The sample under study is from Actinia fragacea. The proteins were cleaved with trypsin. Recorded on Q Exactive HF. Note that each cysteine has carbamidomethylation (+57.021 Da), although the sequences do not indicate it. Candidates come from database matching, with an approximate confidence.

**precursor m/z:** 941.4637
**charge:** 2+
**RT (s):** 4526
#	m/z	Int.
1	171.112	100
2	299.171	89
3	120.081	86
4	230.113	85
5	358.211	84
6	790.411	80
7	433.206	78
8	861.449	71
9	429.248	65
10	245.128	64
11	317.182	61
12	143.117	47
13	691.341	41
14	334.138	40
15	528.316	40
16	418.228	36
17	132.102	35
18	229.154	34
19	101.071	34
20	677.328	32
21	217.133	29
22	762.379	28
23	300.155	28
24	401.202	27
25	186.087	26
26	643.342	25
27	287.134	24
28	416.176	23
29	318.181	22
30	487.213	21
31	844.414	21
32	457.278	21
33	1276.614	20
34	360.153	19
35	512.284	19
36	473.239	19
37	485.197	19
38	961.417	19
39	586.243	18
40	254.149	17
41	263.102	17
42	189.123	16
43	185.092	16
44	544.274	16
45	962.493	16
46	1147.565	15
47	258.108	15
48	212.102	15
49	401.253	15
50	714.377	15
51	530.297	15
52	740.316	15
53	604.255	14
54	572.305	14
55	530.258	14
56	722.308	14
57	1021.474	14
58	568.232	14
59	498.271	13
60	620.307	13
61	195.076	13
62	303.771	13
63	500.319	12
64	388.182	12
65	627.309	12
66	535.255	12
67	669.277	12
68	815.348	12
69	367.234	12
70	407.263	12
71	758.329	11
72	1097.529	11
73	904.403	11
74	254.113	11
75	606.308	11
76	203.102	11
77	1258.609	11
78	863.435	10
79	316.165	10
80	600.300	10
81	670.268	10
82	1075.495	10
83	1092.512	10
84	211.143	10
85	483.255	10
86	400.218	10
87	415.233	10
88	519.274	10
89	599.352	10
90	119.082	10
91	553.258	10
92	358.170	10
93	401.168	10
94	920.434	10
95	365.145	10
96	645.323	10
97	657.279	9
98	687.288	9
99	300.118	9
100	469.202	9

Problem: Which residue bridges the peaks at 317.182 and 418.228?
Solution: Observed 101.046, residue mass 101.048, matched to threonine (T).

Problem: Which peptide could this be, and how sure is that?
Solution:
#1 VAFDPFLATGQESTTQGL (0.99)

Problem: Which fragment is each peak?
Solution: imm. Q at 101.071, imm. F at 120.081, y_1 at 132.102, a_2 at 143.117, b_2 at 171.112, y_2 at 189.123, int(ATG-H2O) at 212.102, int(ATG) at 230.113, int(TGQ) at 287.134, y_3-H2O at 299.171, y_3-NH3 at 300.155, y_3 at 317.182, b_3 at 318.181, int(AFD) at 334.138, int(ATGQ) at 358.170, int(PFL) at 358.211, int(FDP) at 360.153, int(TTQG) at 388.182, y_4-H2O at 400.218, y_4-NH3 at 401.202, int(TGQE) at 416.176, y_4 at 418.228, int(PFLA) at 429.248, b_4 at 433.206, int(DPFL) at 473.239, y_5 at 519.274, b_5 at 530.258, int(PFLAT) at 530.297, y_6 at 606.308, b_6 at 677.328, b_7 at 790.411, b_8 at 861.449, y_9 at 920.434, b_9 at 962.493, y_10 at 1021.474, y_11-NH3 at 1075.495, y_11 at 1092.512, b_11 at 1147.565, b_12-H2O at 1258.609, b_12 at 1276.614

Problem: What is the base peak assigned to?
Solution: Ion: b_2. m/z: 171.112. Corresponds to the first 2 residues (VA), charge 1+.